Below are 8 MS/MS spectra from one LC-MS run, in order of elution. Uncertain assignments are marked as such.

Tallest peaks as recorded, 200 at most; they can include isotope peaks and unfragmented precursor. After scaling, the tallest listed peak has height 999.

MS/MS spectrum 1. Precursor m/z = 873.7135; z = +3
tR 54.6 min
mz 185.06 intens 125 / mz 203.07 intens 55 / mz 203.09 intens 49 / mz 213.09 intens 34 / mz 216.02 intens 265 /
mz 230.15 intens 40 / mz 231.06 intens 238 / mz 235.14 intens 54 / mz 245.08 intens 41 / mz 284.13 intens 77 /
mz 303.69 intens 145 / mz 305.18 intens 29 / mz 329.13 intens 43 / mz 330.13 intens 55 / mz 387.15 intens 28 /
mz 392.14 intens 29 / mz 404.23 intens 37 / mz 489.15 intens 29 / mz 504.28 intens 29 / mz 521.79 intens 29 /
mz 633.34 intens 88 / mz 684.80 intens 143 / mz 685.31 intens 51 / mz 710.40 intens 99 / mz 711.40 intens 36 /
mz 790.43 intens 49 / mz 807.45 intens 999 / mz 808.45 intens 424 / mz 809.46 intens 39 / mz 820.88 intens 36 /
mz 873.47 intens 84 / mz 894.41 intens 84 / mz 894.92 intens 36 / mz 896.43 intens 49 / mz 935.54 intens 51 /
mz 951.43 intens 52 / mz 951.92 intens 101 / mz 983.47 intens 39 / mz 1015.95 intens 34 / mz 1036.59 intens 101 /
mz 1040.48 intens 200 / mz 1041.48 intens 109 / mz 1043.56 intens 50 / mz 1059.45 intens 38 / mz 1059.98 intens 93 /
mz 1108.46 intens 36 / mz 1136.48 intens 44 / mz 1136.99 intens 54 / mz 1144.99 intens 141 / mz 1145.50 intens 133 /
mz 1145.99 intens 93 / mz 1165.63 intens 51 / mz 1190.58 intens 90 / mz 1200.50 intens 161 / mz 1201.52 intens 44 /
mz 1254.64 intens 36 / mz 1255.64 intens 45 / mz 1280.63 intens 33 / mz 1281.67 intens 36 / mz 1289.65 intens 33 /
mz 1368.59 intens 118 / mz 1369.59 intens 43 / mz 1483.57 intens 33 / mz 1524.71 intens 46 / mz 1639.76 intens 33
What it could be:
1. DDVGNSEDFDEDDETKPPFYKR via the M+1 peak [very high, 99%]
Peak labels:
710.40 y5
807.45 y6
404.23 y6++
935.54 y7
1036.59 y8
1165.63 y9
1524.71 y12
1639.76 y13
951.43 y15++
1015.95 y16++
1059.45 y17++
1144.99 y19++
231.06 b2
330.13 b3
387.15 b4
790.43 y6-NH3
1136.48 y19-NH3++
203.07 a2
230.15 int(TK)
245.08 int(ED)
392.14 int(EDF)
633.34 int(PPFYK)
711.40 y5 isotope
808.45 y6 isotope
809.46 y6 2nd isotope
951.92 y15++ isotope
1136.99 y19-NH3++ isotope
1145.50 y19++ isotope
1145.99 y19++ 2nd isotope

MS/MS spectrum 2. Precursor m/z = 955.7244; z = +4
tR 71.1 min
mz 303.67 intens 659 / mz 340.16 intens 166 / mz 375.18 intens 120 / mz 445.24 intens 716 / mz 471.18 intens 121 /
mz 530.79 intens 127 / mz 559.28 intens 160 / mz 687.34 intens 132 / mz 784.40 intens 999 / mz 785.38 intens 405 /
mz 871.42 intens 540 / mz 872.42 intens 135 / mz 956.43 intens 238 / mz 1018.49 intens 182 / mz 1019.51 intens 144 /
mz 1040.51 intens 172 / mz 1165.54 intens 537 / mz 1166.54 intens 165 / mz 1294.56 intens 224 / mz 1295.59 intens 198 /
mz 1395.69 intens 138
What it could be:
1. QTGNSPVHKGVYLNEDGSVN[Deamidated]LSKVEFFSPGANPSNK via the M+1 peak [very low, 30%]
2. QTGNSPVHKGVYLNEDGSVNLSKVEFFSPGANPSNK via the M+2 peak [very low, 20%]
3. QTGNSPVHKGVYLN[Deamidated]EDGSVNLSKVEFFSPGANPSNK via the M+1 peak [very low, 5%]
4. anything else [low, 45%]
Either deamidation, or the instrument picked a heavier isotope.
Peak labels (first sequence):
445.24 y4
559.28 y5
687.34 y7
784.40 y8
871.42 y9
1018.49 y10
1165.54 y11
1040.51 y20++
471.18 b5-NH3
340.16 int(PGAN)
872.42 y9 isotope
1166.54 y11 isotope

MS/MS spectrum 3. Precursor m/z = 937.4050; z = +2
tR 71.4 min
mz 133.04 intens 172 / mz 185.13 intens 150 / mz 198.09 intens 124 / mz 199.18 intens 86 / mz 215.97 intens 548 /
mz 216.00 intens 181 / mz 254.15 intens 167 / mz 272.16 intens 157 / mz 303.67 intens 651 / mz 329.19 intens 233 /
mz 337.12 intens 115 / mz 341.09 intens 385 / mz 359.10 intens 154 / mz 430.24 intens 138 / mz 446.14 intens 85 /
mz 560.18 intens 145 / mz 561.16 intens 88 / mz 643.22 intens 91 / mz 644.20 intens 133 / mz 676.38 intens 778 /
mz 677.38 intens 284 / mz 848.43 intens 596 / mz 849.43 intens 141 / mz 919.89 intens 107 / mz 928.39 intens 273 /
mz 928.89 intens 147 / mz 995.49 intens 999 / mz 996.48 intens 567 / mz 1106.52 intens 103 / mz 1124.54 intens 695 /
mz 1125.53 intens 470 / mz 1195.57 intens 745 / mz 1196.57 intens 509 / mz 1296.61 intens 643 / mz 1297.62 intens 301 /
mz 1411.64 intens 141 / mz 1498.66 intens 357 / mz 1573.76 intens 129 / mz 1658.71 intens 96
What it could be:
1. QSC[Carbamidomethyl]SN[Deamidated]TAEFGDFVTGPR [very high, 99%]
Peak labels:
329.19 y3
430.24 y4
676.38 y6
848.43 y8
995.49 y9
1124.54 y10
1195.57 y11
1296.61 y12
1411.64 y13
1658.71 y15
1106.52 y10-H2O
198.09 b2-H2O
359.10 b3-NH3
446.14 b4-NH3
560.18 b5-H2O
561.16 b5-NH3
928.39 precursor-H2O++
133.04 immonium C(cam)
677.38 y6 isotope
849.43 y8 isotope
928.89 precursor-H2O++ isotope
1196.57 y11 isotope
1297.62 y12 isotope

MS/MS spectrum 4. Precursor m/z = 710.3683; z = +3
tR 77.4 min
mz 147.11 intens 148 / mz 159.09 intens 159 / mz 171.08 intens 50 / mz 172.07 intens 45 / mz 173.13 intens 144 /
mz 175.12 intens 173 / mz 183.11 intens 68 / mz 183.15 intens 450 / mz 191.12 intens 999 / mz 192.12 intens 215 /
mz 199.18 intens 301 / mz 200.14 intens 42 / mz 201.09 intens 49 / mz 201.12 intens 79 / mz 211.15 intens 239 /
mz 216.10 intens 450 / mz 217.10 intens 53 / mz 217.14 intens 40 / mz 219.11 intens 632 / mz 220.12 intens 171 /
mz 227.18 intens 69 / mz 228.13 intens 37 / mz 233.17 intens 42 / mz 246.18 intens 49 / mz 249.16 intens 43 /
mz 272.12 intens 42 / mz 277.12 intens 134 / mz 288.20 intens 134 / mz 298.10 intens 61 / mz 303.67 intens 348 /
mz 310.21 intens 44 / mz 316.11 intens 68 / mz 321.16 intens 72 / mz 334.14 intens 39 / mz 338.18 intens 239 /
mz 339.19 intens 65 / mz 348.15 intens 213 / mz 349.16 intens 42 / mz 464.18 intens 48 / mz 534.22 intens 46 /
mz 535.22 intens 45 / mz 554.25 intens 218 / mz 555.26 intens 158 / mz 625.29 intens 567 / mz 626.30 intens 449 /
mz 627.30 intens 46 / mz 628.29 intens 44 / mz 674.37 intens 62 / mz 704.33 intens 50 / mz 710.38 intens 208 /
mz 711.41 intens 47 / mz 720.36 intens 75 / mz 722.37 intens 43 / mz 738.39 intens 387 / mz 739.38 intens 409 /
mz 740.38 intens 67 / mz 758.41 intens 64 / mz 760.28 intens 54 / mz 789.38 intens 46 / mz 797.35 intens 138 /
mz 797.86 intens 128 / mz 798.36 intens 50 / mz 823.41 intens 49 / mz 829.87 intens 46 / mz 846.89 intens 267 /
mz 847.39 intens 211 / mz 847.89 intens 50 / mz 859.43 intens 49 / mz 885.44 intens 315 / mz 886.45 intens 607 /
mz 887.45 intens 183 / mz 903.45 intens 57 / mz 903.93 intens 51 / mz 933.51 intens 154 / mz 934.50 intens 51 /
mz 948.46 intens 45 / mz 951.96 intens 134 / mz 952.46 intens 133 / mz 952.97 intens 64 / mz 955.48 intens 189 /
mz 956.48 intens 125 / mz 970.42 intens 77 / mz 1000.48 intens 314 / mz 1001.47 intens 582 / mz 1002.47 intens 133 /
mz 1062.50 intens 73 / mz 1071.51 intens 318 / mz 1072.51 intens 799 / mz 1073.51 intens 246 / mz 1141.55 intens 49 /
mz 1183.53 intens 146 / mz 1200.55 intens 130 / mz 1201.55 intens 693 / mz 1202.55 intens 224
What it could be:
1. LIPIVADEHADPEFGTGVVK and a sodium ion in place of a proton (+21.982 Da), position not fixed by the fragments [low, 40%]
2. anything else [low, 60%]
Peak labels:
147.11 y1
246.18 y2
173.13 y3++
955.48 y9
1141.55 y11
704.33 y13++
846.89 y16++
951.96 y18++
227.18 b2
199.18 a2
952.46 y18++ isotope
952.97 y18++ 2nd isotope
956.48 y9 isotope

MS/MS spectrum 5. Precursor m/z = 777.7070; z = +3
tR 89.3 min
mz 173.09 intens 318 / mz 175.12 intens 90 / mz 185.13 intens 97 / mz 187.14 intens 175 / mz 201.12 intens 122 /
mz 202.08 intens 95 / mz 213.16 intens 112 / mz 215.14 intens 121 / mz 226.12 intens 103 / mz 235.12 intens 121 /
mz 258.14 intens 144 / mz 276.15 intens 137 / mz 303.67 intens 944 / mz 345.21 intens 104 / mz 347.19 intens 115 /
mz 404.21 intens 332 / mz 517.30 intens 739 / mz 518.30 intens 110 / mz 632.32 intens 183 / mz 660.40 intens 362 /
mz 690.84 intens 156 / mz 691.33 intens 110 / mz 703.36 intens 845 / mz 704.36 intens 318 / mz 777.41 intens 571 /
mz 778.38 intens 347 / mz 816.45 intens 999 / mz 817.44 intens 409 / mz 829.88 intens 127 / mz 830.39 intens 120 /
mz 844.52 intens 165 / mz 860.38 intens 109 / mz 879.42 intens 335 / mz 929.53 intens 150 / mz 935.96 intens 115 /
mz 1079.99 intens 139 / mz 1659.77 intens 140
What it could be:
1. ATNSSLVYDSNNNLIADLGAEK with a sodium ion in place of a proton (+21.982 Da); the site is not settled [high, 90%]
Peak labels:
276.15 y2
347.19 y3
404.21 y4
517.30 y5
632.32 y6
703.36 y7
816.45 y8
929.53 y9
829.88 y15++
879.42 y16++
935.96 y17++
173.09 b2
258.14 y2-H2O
185.13 int(IA)
201.12 int(SL)
202.08 int(NS)
213.16 int(LV)
518.30 y5 isotope
704.36 y7 isotope
830.39 y15++ isotope

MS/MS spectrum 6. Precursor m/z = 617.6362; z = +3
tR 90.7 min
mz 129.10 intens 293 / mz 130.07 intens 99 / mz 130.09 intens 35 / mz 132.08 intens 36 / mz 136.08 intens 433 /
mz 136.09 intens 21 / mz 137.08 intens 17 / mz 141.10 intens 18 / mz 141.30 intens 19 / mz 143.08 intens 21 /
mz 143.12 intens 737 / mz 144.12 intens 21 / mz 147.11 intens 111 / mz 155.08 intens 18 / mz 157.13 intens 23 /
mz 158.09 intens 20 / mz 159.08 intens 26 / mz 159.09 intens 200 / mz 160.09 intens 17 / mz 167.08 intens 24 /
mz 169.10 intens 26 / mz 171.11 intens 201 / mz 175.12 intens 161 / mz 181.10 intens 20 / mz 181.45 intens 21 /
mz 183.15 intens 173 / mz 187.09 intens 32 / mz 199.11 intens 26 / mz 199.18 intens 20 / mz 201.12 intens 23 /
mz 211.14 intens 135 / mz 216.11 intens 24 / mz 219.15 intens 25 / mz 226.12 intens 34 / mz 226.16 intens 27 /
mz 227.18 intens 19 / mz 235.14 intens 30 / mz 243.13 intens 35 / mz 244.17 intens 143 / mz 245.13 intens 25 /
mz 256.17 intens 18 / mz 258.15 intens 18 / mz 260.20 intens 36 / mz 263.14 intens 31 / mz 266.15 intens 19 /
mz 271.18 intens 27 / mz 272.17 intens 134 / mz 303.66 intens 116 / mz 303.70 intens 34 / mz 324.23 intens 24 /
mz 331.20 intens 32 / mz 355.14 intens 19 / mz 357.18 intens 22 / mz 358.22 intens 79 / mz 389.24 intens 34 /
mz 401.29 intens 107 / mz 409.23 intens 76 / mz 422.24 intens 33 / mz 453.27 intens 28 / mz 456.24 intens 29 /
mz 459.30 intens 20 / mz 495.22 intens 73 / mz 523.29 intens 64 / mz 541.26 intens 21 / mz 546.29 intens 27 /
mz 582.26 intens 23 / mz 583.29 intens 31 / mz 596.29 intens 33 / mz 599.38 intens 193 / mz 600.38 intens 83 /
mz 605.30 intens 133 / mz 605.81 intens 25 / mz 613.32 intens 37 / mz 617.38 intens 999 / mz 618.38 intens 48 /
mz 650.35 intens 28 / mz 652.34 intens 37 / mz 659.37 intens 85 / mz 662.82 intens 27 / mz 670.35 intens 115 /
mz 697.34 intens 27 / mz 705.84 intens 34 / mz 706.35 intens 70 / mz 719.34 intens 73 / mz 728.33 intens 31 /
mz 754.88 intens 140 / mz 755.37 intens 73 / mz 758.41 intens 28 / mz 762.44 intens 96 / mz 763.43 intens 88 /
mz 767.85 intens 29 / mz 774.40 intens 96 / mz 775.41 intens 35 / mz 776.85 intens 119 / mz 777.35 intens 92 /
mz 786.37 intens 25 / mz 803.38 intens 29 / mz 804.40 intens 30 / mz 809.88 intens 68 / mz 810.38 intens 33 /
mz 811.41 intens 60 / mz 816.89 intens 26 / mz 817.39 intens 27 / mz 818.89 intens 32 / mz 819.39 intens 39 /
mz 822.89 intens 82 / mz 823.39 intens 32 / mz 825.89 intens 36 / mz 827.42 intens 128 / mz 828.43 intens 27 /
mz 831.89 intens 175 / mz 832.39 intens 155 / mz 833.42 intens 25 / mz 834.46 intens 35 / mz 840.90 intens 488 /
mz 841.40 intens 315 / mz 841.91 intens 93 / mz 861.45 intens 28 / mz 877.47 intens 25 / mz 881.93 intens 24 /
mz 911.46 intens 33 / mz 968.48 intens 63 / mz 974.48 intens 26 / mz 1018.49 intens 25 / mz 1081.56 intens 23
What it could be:
1. AVGDALDLSHALAFTSPK plus a calcium ion in place of two protons (+37.947 Da), site not determined [low, 40%]
2. anything else [low, 60%]
Peak labels:
147.11 y1
244.17 y2
331.20 y3
650.35 y6
662.82 y12++
754.88 y14++
840.90 y16++
171.11 b2
129.10 y1-H2O
130.09 y1-NH3
226.16 y2-H2O
409.23 y8-NH3++
803.38 y15-H2O++
831.89 y16-H2O++
881.93 y17-NH3++
143.12 a2
256.17 int(ALA)
357.18 int(GDAL)
144.12 a2 isotope
755.37 y14++ isotope
832.39 y16-H2O++ isotope
841.40 y16++ isotope

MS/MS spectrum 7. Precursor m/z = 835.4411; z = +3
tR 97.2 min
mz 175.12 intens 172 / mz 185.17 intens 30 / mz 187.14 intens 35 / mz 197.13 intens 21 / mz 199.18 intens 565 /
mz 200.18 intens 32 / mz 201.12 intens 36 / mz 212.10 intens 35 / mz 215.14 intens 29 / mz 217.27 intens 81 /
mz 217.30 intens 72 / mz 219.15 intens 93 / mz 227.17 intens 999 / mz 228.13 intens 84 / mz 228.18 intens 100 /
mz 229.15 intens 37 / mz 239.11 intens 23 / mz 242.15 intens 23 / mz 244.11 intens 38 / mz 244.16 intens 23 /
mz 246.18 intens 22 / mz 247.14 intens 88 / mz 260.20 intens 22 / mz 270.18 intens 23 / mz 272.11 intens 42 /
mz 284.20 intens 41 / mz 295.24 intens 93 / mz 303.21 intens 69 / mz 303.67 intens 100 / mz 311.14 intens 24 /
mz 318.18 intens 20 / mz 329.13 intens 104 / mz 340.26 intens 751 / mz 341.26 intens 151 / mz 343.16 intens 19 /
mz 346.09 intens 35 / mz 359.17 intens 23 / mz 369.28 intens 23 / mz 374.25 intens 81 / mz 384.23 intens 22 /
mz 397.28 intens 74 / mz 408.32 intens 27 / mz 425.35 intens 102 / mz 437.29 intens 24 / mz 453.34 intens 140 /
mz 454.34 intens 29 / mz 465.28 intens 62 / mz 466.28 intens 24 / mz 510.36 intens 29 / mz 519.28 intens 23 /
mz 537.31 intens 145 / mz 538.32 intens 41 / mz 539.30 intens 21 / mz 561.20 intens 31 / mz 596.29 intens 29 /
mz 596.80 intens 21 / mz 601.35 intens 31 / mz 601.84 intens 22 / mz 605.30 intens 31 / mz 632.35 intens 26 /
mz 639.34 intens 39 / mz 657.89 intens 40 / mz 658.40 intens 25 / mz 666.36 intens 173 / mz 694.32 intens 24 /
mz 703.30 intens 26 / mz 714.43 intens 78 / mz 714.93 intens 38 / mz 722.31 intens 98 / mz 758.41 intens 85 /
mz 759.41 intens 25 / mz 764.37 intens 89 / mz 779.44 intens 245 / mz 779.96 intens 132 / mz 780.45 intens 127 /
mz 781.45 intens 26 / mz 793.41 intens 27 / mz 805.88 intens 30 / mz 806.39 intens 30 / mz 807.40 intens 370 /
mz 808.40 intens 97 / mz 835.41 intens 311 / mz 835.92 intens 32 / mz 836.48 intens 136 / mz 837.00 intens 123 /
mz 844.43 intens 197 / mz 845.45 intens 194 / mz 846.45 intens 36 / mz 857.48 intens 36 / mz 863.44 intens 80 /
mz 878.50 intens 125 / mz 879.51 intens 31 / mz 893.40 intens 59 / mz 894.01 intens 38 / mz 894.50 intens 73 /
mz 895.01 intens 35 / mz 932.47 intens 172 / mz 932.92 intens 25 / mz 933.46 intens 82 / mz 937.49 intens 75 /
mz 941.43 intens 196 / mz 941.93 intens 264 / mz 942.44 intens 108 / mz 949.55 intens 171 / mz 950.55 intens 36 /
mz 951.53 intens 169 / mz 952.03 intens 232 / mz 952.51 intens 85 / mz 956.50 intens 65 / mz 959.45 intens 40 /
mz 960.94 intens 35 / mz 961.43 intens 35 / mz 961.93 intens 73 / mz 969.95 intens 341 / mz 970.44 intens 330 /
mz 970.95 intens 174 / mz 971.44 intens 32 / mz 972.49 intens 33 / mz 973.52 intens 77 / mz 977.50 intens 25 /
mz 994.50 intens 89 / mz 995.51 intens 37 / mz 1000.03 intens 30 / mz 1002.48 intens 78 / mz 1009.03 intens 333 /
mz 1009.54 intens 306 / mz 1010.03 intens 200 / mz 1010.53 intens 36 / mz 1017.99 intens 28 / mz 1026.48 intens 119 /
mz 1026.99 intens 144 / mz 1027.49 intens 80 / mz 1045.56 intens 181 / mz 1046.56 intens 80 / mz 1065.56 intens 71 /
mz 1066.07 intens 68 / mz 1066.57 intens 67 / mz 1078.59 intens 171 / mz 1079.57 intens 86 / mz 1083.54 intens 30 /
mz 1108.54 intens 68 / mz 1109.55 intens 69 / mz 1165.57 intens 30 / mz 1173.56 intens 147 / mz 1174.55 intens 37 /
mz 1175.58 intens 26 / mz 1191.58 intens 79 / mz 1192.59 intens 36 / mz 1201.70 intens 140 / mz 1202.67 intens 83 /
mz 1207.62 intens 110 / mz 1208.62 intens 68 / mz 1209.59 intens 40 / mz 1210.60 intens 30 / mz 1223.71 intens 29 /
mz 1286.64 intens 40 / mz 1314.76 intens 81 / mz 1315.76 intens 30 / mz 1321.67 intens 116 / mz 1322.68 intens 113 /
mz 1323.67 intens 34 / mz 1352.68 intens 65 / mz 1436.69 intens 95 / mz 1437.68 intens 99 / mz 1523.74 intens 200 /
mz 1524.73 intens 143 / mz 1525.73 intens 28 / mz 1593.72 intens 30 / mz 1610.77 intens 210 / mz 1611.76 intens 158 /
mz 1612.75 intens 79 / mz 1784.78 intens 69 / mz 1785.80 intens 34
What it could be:
1. LLLIIGPC[Propionamide]SSDNEEAVLEYAKR [high, 90%]
Peak labels:
175.12 y1
303.21 y2
374.25 y3
537.31 y4
666.36 y5
779.44 y6
878.50 y7
949.55 y8
1078.59 y9
1207.62 y10
1321.67 y11
1436.69 y12
1523.74 y13
1610.77 y14
805.88 y14++
1784.78 y15
941.43 y16++
969.95 y17++
1026.48 y18++
227.17 b2
340.26 b3
453.34 b4
1593.72 y14-NH3
932.92 y16-NH3++
960.94 y17-H2O++
961.43 y17-NH3++
1017.99 y18-NH3++
199.18 a2
425.35 a4
244.11 int(PC[Propionamide]-CO)
272.11 int(PC[Propionamide])
284.20 int(IIG)
329.13 int(GPC[Propionamide])
397.28 int(LIIG)
561.20 int(PC[Propionamide]SSD)
200.18 a2 isotope
228.18 b2 isotope
341.26 b3 isotope
454.34 b4 isotope
780.45 y6 isotope
781.45 y6 2nd isotope
879.51 y7 isotope
941.93 y16++ isotope
942.44 y16++ 2nd isotope
950.55 y8 isotope
961.93 y17-NH3++ isotope
970.44 y17++ isotope
1208.62 y10 isotope
1437.68 y12 isotope
1611.76 y14 isotope
1785.80 y15 isotope

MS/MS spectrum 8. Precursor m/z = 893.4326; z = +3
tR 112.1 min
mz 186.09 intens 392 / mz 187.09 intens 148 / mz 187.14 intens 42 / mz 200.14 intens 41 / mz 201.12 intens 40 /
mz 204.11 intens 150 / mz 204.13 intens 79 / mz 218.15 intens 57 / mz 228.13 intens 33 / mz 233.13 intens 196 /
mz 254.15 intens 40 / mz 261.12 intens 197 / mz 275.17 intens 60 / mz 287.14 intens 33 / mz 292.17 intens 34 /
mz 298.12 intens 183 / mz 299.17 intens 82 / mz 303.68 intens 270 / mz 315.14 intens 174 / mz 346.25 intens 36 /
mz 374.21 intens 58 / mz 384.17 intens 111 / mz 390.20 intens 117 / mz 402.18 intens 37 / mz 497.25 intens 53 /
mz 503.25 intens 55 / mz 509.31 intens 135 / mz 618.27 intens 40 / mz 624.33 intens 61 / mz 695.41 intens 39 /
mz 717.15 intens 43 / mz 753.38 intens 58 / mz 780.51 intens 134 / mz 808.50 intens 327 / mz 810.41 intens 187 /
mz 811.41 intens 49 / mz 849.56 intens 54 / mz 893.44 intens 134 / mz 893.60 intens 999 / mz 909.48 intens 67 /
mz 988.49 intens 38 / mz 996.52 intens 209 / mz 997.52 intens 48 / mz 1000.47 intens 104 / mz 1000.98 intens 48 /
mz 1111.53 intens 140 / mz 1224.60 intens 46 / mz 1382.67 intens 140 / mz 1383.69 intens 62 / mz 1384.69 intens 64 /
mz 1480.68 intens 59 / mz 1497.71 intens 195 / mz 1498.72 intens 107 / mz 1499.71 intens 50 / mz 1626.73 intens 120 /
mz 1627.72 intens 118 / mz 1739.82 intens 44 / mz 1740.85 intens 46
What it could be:
1. WQSIYPYLEN[Deamidated]GTLDSVWDYKAK via the M+1 peak [high, 90%]
Peak labels:
218.15 y2
346.25 y3
509.31 y4
624.33 y5
810.41 y6
909.48 y7
996.52 y8
1111.53 y9
1224.60 y10
1382.67 y12
1497.71 y13
1626.73 y14
1739.82 y15
1000.47 y17++
315.14 b2
402.18 b3
200.14 y2-H2O
201.12 y2-NH3
1480.68 y13-NH3
298.12 b2-NH3
384.17 b3-H2O
497.25 b4-H2O
287.14 a2
233.13 int(YP-CO)
261.12 int(YP)
292.17 int(YK)
374.21 int(IYP)
503.25 int(PYLE)
618.27 int(PYLEN[Deamidated])
811.41 y6 isotope
997.52 y8 isotope
1000.98 y17++ isotope
1498.72 y13 isotope
1499.71 y13 2nd isotope
1627.72 y14 isotope

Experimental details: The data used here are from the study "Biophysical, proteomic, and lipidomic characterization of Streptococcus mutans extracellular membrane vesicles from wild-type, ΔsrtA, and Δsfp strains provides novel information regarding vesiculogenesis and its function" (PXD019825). The origin of the sample is Streptococcus mutans serotype C. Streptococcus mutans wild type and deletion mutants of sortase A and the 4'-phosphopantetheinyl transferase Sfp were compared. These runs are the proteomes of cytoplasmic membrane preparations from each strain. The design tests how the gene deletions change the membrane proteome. Conditions of this sample: material: cytoplasmic membrane; medium: Terleckyj defined medium; genotype: wild type. The protease used was trypsin. Mass spectrometer: Q Exactive HF.